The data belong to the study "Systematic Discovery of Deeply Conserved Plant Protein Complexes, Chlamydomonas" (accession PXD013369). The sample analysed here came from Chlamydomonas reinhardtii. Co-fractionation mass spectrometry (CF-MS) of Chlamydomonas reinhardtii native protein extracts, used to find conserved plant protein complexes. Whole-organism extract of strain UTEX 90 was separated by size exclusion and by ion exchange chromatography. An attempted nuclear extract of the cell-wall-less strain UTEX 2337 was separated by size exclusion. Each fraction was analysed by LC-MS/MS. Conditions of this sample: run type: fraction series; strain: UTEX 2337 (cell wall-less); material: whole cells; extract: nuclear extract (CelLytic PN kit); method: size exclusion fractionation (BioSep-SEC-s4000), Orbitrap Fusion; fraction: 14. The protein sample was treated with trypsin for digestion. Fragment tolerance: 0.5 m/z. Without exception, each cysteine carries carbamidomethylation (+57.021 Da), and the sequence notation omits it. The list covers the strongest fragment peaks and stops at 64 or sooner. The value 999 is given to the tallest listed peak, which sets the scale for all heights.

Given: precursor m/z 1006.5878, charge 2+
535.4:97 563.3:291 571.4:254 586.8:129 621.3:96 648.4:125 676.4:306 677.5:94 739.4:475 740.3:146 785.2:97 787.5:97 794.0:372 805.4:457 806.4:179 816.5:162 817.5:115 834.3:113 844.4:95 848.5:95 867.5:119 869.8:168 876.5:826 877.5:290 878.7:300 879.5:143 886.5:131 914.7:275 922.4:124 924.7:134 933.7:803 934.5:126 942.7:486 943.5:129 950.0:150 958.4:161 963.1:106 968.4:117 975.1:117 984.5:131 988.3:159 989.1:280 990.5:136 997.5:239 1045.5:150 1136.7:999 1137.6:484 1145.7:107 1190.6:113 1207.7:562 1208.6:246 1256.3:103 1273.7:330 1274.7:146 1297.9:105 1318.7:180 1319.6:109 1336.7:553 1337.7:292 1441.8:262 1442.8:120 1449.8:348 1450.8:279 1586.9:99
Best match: LAAGLHLEAPATKPAPAQKK
Reliability: confident, 99%
Cleavages seen: 12 of 19
Source protein: Ribosomal protein L19 (CHLRE_02g075700v5, A8IA18)
Residues: 181-200
Observed mass: 2011.161 Da
Order taken from the database: A3-L5, P10-A11, P14-A15, P16-K19
Explained peaks: a6 (535.4), b6 (563.3), y5 (571.4), a7 (648.4), b7 (676.4), b7 isotope (677.5), y7 (739.4), y7 isotope (740.3), b8-H2O (787.5), y15++ (794.0), b8 (805.4), b8 isotope (806.4), a9 (848.5), y8 (867.5), b9 (876.5), b9 isotope (877.5), y18++ (914.7), b19++ (933.7), y19++ (950.0), y9 (968.4), p-H2O++ (997.5), y11 (1136.7), y11 isotope (1137.6), b12 (1145.7), y12-NH3 (1190.6), y12 (1207.7), y12 isotope (1208.6), b13 (1273.7), b13 isotope (1274.7), y13-H2O (1318.7), y13-H2O isotope (1319.6), y13 (1336.7), y13 isotope (1337.7), b15 (1441.8), b15 isotope (1442.8), y14 (1449.8), y14 isotope (1450.8), y15 (1586.9)